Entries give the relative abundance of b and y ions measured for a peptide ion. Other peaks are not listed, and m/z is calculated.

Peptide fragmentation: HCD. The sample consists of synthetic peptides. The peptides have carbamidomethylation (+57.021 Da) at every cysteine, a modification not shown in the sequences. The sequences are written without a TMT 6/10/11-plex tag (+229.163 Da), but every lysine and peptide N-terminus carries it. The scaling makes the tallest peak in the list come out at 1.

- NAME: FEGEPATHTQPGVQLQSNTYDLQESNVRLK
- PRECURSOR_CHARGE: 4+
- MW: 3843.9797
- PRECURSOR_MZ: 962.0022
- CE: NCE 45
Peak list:
376.276: 0.19 y1,
377.239: 0.14 b1,
489.360: 0.11 y2,
506.281: 0.22 b2,
549.775: 0.05 b8²⁺,
563.303: 0.19 b3,
600.298: 0.07 b9²⁺,
645.461: 0.04 y3,
658.398: 0.13 y9²⁺,
692.345: 1.00 b4,
715.912: 0.03 y10²⁺,
741.365: 0.03 b12²⁺,
744.529: 0.04 y4,
789.398: 0.18 b5,
797.444: 0.02 y11²⁺,
847.967: 0.03 y12²⁺,
858.572: 0.03 y5,
860.435: 0.39 b6,
945.604: 0.13 y6,
948.505: 0.02 y14²⁺,
961.483: 0.37 b7,
1074.647: 0.08 y7,
1098.542: 0.04 b8,
1202.705: 0.08 y8,
1315.790: 0.15 y9,
1327.648: 0.03 b10,
1430.816: 0.05 y10,
1593.880: 0.03 y11
$$$$

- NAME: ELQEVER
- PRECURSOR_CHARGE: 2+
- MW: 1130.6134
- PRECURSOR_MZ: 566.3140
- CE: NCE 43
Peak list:
175.119: 1.00 y1,
304.162: 0.12 y2,
359.213: 0.40 b1,
403.230: 0.20 y3,
472.297: 0.33 b2,
532.273: 0.06 y4,
600.355: 0.39 b3,
660.331: 0.05 y5,
729.398: 0.51 b4,
773.415: 0.18 y6,
828.466: 0.08 b5
$$$$

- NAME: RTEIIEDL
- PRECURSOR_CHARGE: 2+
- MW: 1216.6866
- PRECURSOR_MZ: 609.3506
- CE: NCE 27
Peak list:
132.102: 0.05 y1,
247.129: 0.06 y2,
365.226: 0.03 b4²⁺,
376.171: 0.02 y3,
421.768: 0.07 b5²⁺,
486.290: 0.22 b6²⁺,
543.803: 1.00 b7²⁺,
616.362: 0.02 b3,
729.446: 0.02 b4,
842.530: 0.03 b5,
971.572: 0.03 b6,
1086.599: 0.01 b7
$$$$

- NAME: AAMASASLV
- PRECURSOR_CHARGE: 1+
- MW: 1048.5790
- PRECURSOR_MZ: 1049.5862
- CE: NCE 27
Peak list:
301.207: 0.18 b1,
372.244: 0.29 b2,
503.285: 0.52 b3,
574.322: 0.64 b4,
661.354: 0.65 b5,
732.391: 0.81 b6,
819.423: 1.00 b7,
932.507: 0.84 b8
$$$$

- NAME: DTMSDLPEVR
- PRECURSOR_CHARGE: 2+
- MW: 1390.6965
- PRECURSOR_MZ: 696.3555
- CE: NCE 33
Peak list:
175.119: 0.25 y1,
274.187: 0.52 y2,
345.197: 0.15 b1,
446.245: 0.07 b2,
500.283: 0.11 y4,
577.285: 0.06 b3,
613.367: 0.86 y5,
664.317: 0.05 b4,
779.344: 1.00 b5,
815.426: 0.04 y7,
892.428: 0.31 b6,
946.466: 0.04 y8,
989.481: 0.01 b7,
1047.514: 0.16 y9,
1118.524: 0.29 b8,
1217.592: 0.06 b9
$$$$

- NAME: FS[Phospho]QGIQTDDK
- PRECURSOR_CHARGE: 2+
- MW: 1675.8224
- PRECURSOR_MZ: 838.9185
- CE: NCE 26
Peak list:
376.276: 1.00 y1,
377.239: 0.31 b1,
491.303: 0.60 y2,
544.237: 0.08 b2,
606.330: 0.13 y3,
707.377: 0.18 y4,
729.317: 0.07 b4,
835.436: 0.18 y5,
842.401: 0.13 b5,
948.520: 0.06 y6,
970.460: 0.05 b6,
1005.541: 0.19 y7,
1133.600: 0.11 y8,
1186.534: 0.09 b8,
1301.561: 0.10 b9
$$$$

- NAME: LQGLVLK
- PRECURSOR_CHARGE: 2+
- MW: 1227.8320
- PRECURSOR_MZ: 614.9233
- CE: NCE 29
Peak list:
343.254: 1.00 b1,
376.276: 0.68 y1,
471.313: 0.55 b2,
489.360: 0.60 y2,
528.334: 0.10 b3,
588.428: 0.48 y3,
641.418: 0.53 b4,
701.512: 0.10 y4,
740.487: 0.61 b5,
758.534: 0.76 y5,
853.571: 0.53 b6,
886.592: 0.94 y6
$$$$

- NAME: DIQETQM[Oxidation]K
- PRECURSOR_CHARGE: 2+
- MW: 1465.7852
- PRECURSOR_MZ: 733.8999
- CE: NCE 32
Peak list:
345.197: 1.00 b1,
376.276: 0.50 y1,
458.281: 0.50 b2,
523.311: 0.17 y2,
586.340: 0.50 b3,
651.370: 0.17 y3,
715.382: 0.50 b4,
752.417: 0.17 y4,
816.430: 0.33 b5,
881.460: 0.17 y5,
944.489: 0.33 b6,
1009.519: 0.17 y6
$$$$